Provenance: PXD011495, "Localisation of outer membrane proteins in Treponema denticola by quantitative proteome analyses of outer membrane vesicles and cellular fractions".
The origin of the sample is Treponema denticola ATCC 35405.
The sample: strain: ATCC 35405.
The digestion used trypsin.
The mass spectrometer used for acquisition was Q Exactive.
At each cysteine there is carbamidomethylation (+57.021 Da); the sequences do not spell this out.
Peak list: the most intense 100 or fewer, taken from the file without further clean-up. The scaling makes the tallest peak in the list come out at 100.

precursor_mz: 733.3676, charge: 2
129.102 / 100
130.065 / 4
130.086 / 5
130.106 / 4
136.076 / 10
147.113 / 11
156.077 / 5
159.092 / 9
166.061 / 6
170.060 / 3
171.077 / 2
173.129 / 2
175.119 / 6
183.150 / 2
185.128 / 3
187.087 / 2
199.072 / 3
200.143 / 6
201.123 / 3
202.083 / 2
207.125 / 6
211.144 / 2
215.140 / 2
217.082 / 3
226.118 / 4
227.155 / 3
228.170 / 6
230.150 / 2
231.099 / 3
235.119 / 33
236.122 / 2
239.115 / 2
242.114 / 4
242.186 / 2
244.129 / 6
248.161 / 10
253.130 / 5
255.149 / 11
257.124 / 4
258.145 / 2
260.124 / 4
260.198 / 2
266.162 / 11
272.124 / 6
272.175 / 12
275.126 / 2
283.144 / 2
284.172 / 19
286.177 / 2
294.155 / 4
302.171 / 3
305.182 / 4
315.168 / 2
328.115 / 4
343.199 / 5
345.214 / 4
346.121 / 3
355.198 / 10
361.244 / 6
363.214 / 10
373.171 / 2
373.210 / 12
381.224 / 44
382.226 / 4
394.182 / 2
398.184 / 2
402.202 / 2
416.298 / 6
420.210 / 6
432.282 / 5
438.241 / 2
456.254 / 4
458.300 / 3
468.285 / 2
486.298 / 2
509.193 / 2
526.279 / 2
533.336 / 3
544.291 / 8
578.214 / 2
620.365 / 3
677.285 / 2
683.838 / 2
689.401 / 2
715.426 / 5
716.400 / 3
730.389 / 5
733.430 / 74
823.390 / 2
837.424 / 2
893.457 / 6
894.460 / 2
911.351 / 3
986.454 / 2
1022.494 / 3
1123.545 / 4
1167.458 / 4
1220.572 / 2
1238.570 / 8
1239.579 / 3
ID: VKDTEYSVYPHK
ID confidence: very high
Elemental formula: C67H100N16O21 | Intensity explained: 42% | Bonds covered: 11 of 11 | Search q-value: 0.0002 | Protein: Protease II (ptrB, Q73KS7) | Location: 268-279 | Taxon: Treponema denticola | Observed mass: 1464.721 Da
Peaks accounted for:
129.102,y1-18
130.086,y1-17
130.106,y1-18 13C
136.076,Imm-Y
147.113,y1
211.144,b2-17
228.170,b2
266.162,y2-18
284.172,y2
343.199,b3
363.214,y3-18
381.224,y3
382.226,y3 13C
398.184,internal YPH
526.279,y4-18
544.291,y4
683.838,y11^2+
730.389,y6
823.390,b7
893.457,y7
894.460,y7 13C
1022.494,y8
1123.545,y9
1220.572,y10-18
1238.570,y10
1239.579,y10 13C